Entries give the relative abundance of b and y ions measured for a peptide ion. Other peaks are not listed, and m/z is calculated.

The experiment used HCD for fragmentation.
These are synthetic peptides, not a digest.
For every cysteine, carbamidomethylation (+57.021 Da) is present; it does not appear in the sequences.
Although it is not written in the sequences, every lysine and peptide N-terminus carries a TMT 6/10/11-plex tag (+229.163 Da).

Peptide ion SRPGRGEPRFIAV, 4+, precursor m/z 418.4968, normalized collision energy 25
- 702.430: 32 <y6>
- 599.838: 44 <y11++>
- 518.634: 100 <b12+++>
- 494.955: 35 <b11+++>
- 485.275: 9 <b7++>
- 457.260: 15 <b10+++>
- 452.262: 9 <y12+++>
- 408.237: 15 <b9+++>
- 323.852: 97 <b7+++>
- 280.838: 6 <b6+++>
- 261.831: 9 <b5+++>
- 237.155: 53 <b2++>
- 189.123: 15 <y2>
- 118.086: 32 <y1>

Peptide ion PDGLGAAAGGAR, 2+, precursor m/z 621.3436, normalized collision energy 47
- 996.531: 3 <b10>
- 939.510: 3 <b9>
- 915.464: 6 <y11>
- 882.488: 4 <b8>
- 811.451: 22 <b7>
- 800.437: 93 <y10>
- 743.416: 5 <y9>
- 740.414: 49 <b6>
- 669.377: 52 <b5>
- 630.332: 17 <y8>
- 612.355: 15 <b4>
- 573.310: 8 <y7>
- 502.273: 10 <y6>
- 499.271: 31 <b3>
- 458.236: 2 <y11++>
- 442.250: 71 <b2>
- 431.236: 13 <y5>
- 360.199: 16 <y4>
- 327.223: 1 <b1>
- 303.178: 10 <y3>
- 246.156: 9 <y2>
- 175.119: 100 <y1>

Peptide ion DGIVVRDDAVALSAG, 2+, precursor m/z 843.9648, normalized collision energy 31
- 1453.821: 5 <b12>
- 1342.733: 14 <y14>
- 1340.737: 8 <b11>
- 1285.711: 1 <y13>
- 1269.700: 7 <b10>
- 1172.627: 6 <y12>
- 1170.632: 2 <b9>
- 1099.594: 5 <b8>
- 1073.559: 3 <y11>
- 984.568: 2 <b7>
- 974.490: 3 <y10>
- 869.541: 1 <b6>
- 806.449: 43 <b14++>
- 770.930: 93 <b13++>
- 727.414: 100 <b12++>
- 670.872: 85 <b11++>
- 635.354: 32 <b10++>
- 614.371: 10 <b4>
- 585.819: 13 <b9++>
- 550.301: 73 <b8++>
- 515.303: 10 <b3>
- 492.787: 22 <b7++>
- 418.230: 2 <y5>
- 402.219: 4 <b2>
- 347.193: 4 <y4>
- 345.197: 25 <b1>
- 234.108: 11 <y3>
- 147.076: 5 <y2>

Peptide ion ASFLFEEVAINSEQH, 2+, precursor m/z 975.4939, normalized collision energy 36
- 1336.735: 11 <b10>
- 1223.651: 43 <b9>
- 1152.614: 55 <b8>
- 1053.545: 97 <b7>
- 924.503: 43 <b6>
- 795.460: 40 <b5>
- 648.392: 58 <b4>
- 614.253: 18 <y5>
- 535.308: 33 <b3>
- 500.210: 12 <y4>
- 388.239: 18 <b2>
- 301.207: 18 <b1>
- 284.135: 9 <y2>
- 156.077: 100 <y1>

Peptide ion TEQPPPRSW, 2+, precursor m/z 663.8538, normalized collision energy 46
- 996.490: 3 <y8>
- 867.447: 4 <y7>
- 739.389: 27 <y6>
- 685.372: 3 <b4>
- 642.336: 15 <y5>
- 588.319: 100 <b3>
- 545.283: 9 <y4>
- 518.293: 4 <b7++>
- 460.260: 72 <b2>
- 331.218: 22 <b1>
- 292.129: 7 <y2>
- 205.097: 7 <y1>

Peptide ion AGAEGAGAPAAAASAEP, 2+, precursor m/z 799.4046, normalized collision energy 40
- 1124.590: 5 <b12>
- 1053.553: 5 <b11>
- 982.516: 8 <b10>
- 911.478: 2 <b9>
- 814.426: 100 <b8>
- 743.389: 34 <b7>
- 686.367: 11 <b6>
- 615.330: 5 <b5>
- 558.308: 7 <b4>
- 429.266: 3 <b3>
- 358.229: 2 <b2>
- 301.207: 3 <b1>
- 116.071: 10 <y1>